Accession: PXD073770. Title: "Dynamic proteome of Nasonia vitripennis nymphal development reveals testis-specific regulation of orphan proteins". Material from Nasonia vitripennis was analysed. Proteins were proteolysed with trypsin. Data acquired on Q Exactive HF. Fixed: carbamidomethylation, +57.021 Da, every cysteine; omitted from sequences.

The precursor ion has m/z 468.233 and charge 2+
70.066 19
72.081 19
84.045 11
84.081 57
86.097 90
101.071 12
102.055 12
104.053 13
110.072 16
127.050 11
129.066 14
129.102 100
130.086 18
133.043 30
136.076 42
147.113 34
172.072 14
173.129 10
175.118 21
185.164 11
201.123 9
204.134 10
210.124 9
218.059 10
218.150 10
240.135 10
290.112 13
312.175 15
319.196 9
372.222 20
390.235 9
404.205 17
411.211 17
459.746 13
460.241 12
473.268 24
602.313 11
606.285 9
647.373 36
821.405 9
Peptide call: AGCGSLATAK
Certainty: very strong, 99%
Could also be: none
Elemental formula: C37H66N12O14S; Share of listed intensity explained: 56%; Bonds covered: 6 of 9; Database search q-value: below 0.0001; Protein: beta-mannosidase (A0A7M7QD52); Location: 764-773; Protein's organism: Nasonia vitripennis; Neutral mass: 934.451 Da
Assignments: 84.081 -> Imm-K-NH3 | 86.097 -> Imm-L/I | 101.071 -> a2 | 129.066 -> b2 | 129.102 -> y1-H2O | 130.086 -> y1-NH3 | 133.043 -> Imm-C(cam) | 147.113 -> y1 | 201.123 -> y2-NH3 | 218.150 -> y2 | 319.196 -> y3 | 372.222 -> y4-H2O | 390.235 -> y4 | 404.205 -> y8^2 | 647.373 -> y7